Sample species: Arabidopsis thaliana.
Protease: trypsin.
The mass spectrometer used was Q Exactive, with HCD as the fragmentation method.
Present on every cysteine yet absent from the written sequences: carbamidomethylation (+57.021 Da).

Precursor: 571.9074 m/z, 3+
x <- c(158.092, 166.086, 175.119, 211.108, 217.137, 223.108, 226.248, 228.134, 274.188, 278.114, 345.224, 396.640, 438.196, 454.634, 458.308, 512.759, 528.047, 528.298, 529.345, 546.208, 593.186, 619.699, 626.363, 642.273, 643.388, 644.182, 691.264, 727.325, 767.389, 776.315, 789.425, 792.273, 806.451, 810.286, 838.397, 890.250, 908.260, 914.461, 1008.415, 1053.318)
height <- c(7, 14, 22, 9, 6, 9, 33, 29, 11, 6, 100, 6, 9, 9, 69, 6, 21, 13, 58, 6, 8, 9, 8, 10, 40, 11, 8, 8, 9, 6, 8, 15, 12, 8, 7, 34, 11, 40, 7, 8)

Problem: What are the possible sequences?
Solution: ENS[Phospho]HNMDYNAIAVR
Confidence: 0.99

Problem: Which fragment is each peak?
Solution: [(158.092, "y1-NH3"), (175.119, "y1"), (274.188, "y2"), (278.114, "internal-YN"), (345.224, "y3"), (454.634, "b7^2"), (458.308, "y4"), (529.345, "y5"), (593.186, "b9^2"), (619.699, "b10-H2O^2"), (626.363, "y6-NH3"), (643.388, "y6"), (644.182, "b5-H2O"), (789.425, "y7-NH3"), (806.451, "y7"), (810.286, "b7-H3PO4"), (890.250, "b7-H2O"), (908.260, "b7"), (1053.318, "b8-H2O")]

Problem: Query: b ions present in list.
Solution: b7 and b9.

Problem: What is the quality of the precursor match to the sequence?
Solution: Calculated m/z 571.9065 implies an error of +1.5 ppm.

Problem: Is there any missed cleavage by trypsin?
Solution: Zero missed sites.